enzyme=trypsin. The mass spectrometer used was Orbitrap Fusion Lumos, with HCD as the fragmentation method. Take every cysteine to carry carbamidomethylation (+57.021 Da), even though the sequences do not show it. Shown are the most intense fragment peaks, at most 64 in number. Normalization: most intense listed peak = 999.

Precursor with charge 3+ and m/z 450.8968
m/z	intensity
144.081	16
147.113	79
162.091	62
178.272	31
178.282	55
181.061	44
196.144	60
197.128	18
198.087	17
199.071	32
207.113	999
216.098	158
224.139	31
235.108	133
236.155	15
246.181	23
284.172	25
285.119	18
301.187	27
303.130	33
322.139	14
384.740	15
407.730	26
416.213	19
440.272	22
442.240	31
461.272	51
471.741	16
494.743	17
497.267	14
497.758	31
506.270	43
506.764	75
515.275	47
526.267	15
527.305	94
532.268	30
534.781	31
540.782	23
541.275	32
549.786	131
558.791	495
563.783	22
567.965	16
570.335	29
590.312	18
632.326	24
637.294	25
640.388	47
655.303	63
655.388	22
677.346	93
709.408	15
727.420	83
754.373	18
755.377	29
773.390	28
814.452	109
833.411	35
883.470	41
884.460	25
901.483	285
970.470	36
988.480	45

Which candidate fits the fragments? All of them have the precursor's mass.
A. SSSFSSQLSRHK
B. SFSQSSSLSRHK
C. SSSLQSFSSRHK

Answer B: SFSQSSSLSRHK.

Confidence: 0.99
What each peak is:
207.113 → a2
558.791 → y10^2+
901.483 → y8
216.098 → SQ internal
235.108 → b2
549.786 → y10-H2O^2+
814.452 → y7
527.305 → y4
727.420 → y6
147.113 → y1
506.764 → y9-NH3^2+
640.388 → y5
515.275 → y9^2+
506.270 → y9-H2O^2+
883.470 → y8-H2O
303.130 → SQS internal
442.240 → y8-H2O^2+
407.730 → y7^2+
884.460 → y8-NH3
284.172 → y2
632.326 → y11^2+
440.272 → y3
285.119 → SQS-H2O internal
198.087 → SQ-H2O internal
709.408 → y6-H2O
322.139 → b3